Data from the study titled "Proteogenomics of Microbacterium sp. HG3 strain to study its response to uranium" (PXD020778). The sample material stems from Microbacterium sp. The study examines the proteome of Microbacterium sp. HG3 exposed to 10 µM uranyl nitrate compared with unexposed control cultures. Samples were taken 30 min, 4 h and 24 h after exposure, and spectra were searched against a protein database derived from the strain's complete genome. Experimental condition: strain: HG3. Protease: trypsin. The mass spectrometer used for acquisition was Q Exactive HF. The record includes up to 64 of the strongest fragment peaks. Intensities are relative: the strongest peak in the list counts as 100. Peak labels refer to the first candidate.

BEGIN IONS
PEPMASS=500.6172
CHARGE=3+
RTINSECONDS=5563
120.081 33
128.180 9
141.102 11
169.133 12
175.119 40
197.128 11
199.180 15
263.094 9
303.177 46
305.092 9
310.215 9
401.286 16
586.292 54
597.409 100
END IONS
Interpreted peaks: 175.119 y1; 401.286 y3; 597.409 y5; 305.092 b3; 169.133 internal PV-CO; 197.128 internal PV; 310.215 internal IPV; 120.081 Imm-F
Match: SGC(+57.02)FVAPAIPVLLR (0.90)
Calculated mass: 1498.8330 Da; Mass error: -2.2 ppm; Share of listed intensity explained: 61%; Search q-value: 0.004; Source protein: pyridoxal kinase (pdxY, A0AAJ6ARE8); Location: 118-131; Order not fixed by the main ion series: S1-C3, F4-I9, P10-V11